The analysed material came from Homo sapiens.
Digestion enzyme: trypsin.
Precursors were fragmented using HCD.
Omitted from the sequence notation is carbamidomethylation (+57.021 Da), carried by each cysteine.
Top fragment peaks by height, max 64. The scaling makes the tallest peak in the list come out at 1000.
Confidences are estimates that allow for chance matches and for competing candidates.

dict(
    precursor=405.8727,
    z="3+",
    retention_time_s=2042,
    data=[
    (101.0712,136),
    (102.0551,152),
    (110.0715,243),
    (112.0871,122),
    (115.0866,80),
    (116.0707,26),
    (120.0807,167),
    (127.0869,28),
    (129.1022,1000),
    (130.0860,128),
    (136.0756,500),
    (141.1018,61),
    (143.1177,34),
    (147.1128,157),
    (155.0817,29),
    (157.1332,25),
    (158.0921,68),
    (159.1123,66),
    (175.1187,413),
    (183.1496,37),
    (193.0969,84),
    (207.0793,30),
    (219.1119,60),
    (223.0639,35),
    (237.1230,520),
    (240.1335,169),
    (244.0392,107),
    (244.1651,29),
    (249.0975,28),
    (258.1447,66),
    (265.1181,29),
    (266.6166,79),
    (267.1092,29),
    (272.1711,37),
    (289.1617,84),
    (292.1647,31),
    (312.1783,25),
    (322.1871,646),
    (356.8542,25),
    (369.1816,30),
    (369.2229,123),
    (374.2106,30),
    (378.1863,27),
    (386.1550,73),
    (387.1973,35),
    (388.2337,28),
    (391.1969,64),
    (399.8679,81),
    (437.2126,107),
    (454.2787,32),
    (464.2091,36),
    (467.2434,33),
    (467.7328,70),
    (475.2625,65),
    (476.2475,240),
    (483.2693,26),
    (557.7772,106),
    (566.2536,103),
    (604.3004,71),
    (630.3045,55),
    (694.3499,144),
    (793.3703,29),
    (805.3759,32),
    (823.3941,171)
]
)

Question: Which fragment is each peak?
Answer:
m/z 102.0551: imm. E
m/z 112.0871: imm. R-17
m/z 120.0807: imm. F
m/z 136.0756: imm. Y
m/z 158.0921: y1-17
m/z 175.1187: y1
m/z 219.1119: y3^2
m/z 237.1230: a2
m/z 240.1335: int KE-18
m/z 258.1447: int KE
m/z 265.1181: b2
m/z 292.1647: int YK
m/z 322.1871: y2
m/z 399.8679: precursor-18^3
m/z 437.2126: y3
m/z 467.2434: y7-18^2
m/z 467.7328: y7-17^2
m/z 476.2475: y7^2
m/z 557.7772: y8^2
m/z 566.2536: y4
m/z 694.3499: y5
m/z 805.3759: y6-18
m/z 823.3941: y6

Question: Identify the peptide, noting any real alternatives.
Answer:
  TYKEKEDFR, 99%